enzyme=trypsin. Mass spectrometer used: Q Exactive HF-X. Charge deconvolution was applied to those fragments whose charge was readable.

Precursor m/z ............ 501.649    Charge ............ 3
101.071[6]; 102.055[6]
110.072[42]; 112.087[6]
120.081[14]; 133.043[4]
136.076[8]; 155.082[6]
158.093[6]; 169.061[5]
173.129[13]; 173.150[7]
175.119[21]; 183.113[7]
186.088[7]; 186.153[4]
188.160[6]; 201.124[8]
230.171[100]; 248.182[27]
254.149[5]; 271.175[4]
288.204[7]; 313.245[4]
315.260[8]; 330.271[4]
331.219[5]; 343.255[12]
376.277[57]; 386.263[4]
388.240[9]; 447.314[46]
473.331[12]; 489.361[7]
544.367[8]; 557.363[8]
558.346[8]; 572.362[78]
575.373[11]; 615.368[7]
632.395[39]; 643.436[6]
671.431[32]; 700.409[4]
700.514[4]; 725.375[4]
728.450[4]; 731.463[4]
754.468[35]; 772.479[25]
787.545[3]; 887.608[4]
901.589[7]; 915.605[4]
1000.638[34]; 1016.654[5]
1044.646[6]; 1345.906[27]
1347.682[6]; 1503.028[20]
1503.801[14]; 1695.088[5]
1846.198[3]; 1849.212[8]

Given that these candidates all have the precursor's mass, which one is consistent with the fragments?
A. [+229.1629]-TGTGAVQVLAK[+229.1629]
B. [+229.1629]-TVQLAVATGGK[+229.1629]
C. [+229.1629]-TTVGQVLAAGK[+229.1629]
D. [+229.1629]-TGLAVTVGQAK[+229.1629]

Best fit: D
Count the b and y ions that match: 5 for A, 4 for B, 3 for C and 10 for D.

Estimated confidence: high
Assignments: 101.07 is imm Q, 158.09 is GQ-28 internal, 173.13 is VT-28 internal, 183.11 is VT-18 internal, 186.09 is GQ internal, 201.12 is VT internal, 230.17 is intact tag, 331.22 is b1, 376.28 is y1, 388.24 is b2, 447.31 is y2, 473.33 is a3, 544.37 is a4, 557.36 is y3-18, 572.36 is b4, 575.37 is y3, 615.37 is y4-17, 632.40 is y4, 643.44 is a5, 671.43 is b5, 731.46 is y5, 754.47 is b6-18, 772.48 is b6